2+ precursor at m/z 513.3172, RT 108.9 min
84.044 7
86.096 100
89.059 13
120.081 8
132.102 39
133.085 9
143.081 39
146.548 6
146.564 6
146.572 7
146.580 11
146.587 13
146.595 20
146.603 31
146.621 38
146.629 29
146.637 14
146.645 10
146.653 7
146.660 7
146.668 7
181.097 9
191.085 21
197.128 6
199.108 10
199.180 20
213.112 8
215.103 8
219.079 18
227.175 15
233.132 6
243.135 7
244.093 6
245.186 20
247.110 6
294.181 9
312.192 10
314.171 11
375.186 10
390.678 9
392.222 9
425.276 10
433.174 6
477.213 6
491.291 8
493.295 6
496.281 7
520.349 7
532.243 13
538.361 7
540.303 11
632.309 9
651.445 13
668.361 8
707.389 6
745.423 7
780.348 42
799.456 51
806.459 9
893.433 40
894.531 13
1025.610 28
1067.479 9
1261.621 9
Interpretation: LLPTILDQL
Reliability: 98%
Modified residues: none
Molecular formula: C48H84N10O14
Calculated monoisotopic mass: 1024.6168 Da
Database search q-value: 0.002
From protein: Protein CIP2A (CIP2A, Q8TCG1)
Residues whose order the peaks leave open: P3-T4, D7-Q8
Interpreted peaks:
- imm Q-NH3, 84.044
- imm L/I, 86.096
- y_1, 132.102
- a_2, 199.180
- b_2, 227.175
- y_2-NH3, 243.135
- int(LPT-H2O), 294.181
- int(LPT), 312.192
- y_3, 375.186
- b_4, 425.276
- b_5-H2O, 520.349
- b_5, 538.361
- int(PTILD), 540.303
- b_6, 651.445
- int(PTILDQ), 668.361
- y_7, 799.456
- b_8, 894.531
Looks chimeric with: SMVDVVM(ox)LL, charge 2, m/z 511.77; its peaks: b_2 219.079, y_2 245.186, y_3 392.222, b_4 433.174, y_4 491.291, b_5 532.243

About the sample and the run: The sample analysed here came from Homo sapiens. The sample: run type: fraction series; strain: SK-N-MC expressing HLA-A*02:01; material: cells; health: Ewing sarcoma; treatment: untreated; extract: HLA class I peptides (bb7.2 immunoprecipitation); fraction: 2. Digestion: none; peptides measured without protease treatment. Instrument for these spectra: Orbitrap Fusion.